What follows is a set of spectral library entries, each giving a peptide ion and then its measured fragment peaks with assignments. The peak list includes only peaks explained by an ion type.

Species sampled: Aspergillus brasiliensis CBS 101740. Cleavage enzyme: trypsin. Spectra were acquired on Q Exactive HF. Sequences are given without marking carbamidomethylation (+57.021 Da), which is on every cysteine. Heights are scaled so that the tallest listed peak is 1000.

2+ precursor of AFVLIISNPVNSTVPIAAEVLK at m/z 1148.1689
213.160: 92 = VL internal
219.113: 101 = b2
227.175: 118 = LI internal
318.181: 568 = b3
403.270: 106 = a4
431.265: 604 = b4
516.356: 85 = a5
544.348: 415 = b5
581.325: 139 = PIAAEV internal
598.320: 74 = PVNSTV internal
630.379: 98 = y6
657.432: 110 = b6
840.517: 1000 = y8
1040.631: 105 = y10
1127.660: 161 = y11
1241.708: 196 = y12
1437.835: 661 = y14
1638.897: 264 = y16
1751.994: 77 = y17
Confidence in the match: 99%

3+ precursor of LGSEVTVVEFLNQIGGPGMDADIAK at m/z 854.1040
201.122: 90 = y2-17
218.149: 92 = y2
228.133: 90 = LN internal
243.109: 137 = NQ internal
387.186: 115 = b4
459.221: 221 = y9(2+)
517.296: 165 = y5
569.293: 101 = b6-18
587.209: 79 = PGMDAD internal
632.319: 192 = y6
668.354: 208 = b7-18
686.363: 85 = b7
820.383: 152 = y8
914.483: 121 = b9
917.435: 266 = y9
974.452: 242 = y10
1031.478: 1000 = y11
1144.559: 163 = y12
1255.595: 77 = y13-17
Confidence in the match: 99%